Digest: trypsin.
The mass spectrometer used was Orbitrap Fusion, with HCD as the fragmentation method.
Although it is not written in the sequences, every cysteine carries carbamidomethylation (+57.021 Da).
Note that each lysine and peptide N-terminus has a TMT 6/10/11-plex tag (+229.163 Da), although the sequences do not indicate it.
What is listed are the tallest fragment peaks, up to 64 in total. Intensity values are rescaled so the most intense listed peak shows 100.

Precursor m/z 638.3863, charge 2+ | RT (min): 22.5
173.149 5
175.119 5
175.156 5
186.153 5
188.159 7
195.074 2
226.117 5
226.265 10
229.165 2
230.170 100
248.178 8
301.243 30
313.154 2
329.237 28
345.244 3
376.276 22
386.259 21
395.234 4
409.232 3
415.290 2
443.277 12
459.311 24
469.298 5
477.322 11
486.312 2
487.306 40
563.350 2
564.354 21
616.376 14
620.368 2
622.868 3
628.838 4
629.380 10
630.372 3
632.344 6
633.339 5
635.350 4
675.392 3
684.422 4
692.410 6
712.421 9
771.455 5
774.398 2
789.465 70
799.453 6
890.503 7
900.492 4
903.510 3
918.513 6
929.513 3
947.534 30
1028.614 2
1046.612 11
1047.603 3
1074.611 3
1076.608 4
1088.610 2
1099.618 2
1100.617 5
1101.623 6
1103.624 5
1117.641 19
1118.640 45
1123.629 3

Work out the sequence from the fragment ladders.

The precursor sits at m/z 638.3863 with charge 2+, so the neutral mass is 1274.758 Da.

y series from the C-terminal end, starting value H2O + H+ (19.018):
y1 376.276: +357.258 = K(+229.16)
y2 477.322: +101.046 = T
y3 564.354: +87.032 = S
y4 692.410: +128.056 = Q
y5 789.465: +97.055 = P
y6 890.503: +101.038 = T
y7 947.534: +57.031 = G
Between the last y ion and the whole peptide (MH+): 328.23 = V with the terminal +229.16

We read the b series from the N-terminus, starting from a proton (1.007):
b1 329.237: +328.230 = V with the terminal +229.16
b2 386.259: +57.022 = G
b3 487.306: +101.047 = T
b5 712.421: +225.115 = a mass that would fit P + Q
b6 799.453: +87.032 = S
b7 900.492: +101.039 = T
Subtract the last b ion from the whole peptide (MH+, less water): 357.26 = K(+229.16)

It matches VGTPQSTK, which is 1274.760 Da by calculation.

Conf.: confident
Fragment assignments: 230.17: intact tag | 789.47: y5 | 487.31: b3 | 947.53: y7 | 301.24: a1 | 329.24: b1 | 459.31: a3 | 376.28: y1 | 386.26: b2 | 564.35: y3 | 477.32: y2 | 629.38: p-18^2 | 712.42: b5 | 890.50: y6 | 799.45: b6 | 692.41: y4 | 226.12: internal PQ | 771.46: y5-18 | 469.30: b3-18 | 684.42: a5 | 395.23: y5^2 | 900.49: b7 | 929.51: y7-18 | 675.39: y4-17